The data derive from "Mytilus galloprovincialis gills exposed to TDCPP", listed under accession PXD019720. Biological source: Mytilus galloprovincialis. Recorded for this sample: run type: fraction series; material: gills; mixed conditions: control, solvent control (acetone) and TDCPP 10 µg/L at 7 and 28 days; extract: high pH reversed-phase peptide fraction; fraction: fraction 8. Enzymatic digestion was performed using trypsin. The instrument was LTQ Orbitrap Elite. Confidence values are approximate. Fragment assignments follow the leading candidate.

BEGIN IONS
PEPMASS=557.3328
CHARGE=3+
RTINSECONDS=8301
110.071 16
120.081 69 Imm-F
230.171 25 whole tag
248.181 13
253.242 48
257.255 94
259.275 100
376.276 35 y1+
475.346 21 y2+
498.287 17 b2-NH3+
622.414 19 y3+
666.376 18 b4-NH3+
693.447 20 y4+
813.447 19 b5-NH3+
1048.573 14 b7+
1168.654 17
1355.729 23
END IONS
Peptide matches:
  [TMT6plex]-ERPAFFAFVK[TMT6plex] - highly likely, 90%
Mods: a TMT 6/10/11-plex tag on the N-terminus and a TMT 6/10/11-plex tag on K10; Formula: C76[13C]8H126N16[15N]2O17; Calculated monoisotopic mass: 1668.9757 Da; Bonds covered: 4 of 9; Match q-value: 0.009